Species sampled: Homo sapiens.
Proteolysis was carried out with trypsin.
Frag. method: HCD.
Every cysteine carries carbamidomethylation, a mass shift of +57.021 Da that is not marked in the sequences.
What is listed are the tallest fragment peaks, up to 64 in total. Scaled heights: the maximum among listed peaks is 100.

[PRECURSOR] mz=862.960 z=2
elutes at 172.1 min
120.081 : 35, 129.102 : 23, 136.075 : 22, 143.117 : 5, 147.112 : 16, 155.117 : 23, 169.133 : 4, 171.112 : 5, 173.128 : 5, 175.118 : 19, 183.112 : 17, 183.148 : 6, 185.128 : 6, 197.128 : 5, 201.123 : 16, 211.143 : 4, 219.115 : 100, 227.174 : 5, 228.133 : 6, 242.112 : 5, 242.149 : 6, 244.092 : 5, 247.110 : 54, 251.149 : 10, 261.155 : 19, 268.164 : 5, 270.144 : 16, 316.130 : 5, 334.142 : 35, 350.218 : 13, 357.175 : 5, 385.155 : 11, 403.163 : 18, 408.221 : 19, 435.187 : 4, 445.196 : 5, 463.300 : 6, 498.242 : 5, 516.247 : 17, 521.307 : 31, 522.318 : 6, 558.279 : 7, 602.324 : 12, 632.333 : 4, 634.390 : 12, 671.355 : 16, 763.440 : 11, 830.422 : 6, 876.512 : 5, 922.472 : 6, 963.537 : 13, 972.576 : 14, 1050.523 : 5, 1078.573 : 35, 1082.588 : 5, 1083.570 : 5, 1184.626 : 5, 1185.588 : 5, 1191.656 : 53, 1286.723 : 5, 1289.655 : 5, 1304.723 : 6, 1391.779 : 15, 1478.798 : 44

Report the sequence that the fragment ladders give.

The precursor, m/z 862.960 with charge state 2+, has neutral mass 1723.905 Da.

From the C-terminus, the y series, with water plus one proton (19.018) as its origin:
y1 147.112: +128.094 = K
y2 261.155: +114.043 = N
y3 408.221: +147.066 = F
y4 521.307: +113.086 = L/I
y5 634.390: +113.083 = L/I
y6 763.440: +129.050 = E
y7 876.512: +113.072 = L/I
y8 963.537: +87.025 = S
y9 1078.573: +115.036 = D
y10 1191.656: +113.083 = L/I
y11 1304.723: +113.067 = L/I
y13 1478.798: +174.075 = perhaps S + S
Whole peptide (MH+) minus the last y ion: 246.11 = a gap that could be M(+15.99) + V

b series, N-terminal end first, starting from the mass of a proton (1.007):
b2 247.110: +246.103 = a gap that could be M(+15.99) + V
b3 334.142: +87.032 = S

Between the cleavages of b 334.142 and y 1304.723, by the precursor mass: 87.06 = S

Result: [246.103 Da]SSLLDSLELLFNK, incomplete where a mass is shown. L is written for L/I.

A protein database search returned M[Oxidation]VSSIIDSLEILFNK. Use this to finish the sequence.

246.103 Da is M[Oxidation]V, whose residues add up to 246.104.
Calculated mass 1723.907 Da; observed 1723.905 Da.

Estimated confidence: almost certain, 99%
Explained peaks: {"y1": 147.112, "y2": 261.155, "y3": 408.221, "y4": 521.307, "y5": 634.390, "y6": 763.440, "y7": 876.512, "y8": 963.537, "y9": 1078.573, "y10": 1191.656, "y11": 1304.723, "y12": 1391.779, "y13": 1478.798, "b2": 247.110, "b3": 334.142, "y1-H2O": 129.102, "y11-H2O": 1286.723, "b2-CH4SO": 183.112, "b3-CH4SO": 270.144, "b3-H2O": 316.130, "b4-CH4SO": 357.175, "b4-H2O": 403.163, "b5-H2O": 516.247, "a2": 219.115, "internal-SI-CO": 173.128, "internal-SI": 201.123, "internal-II": 227.174, "Imm-F": 120.081}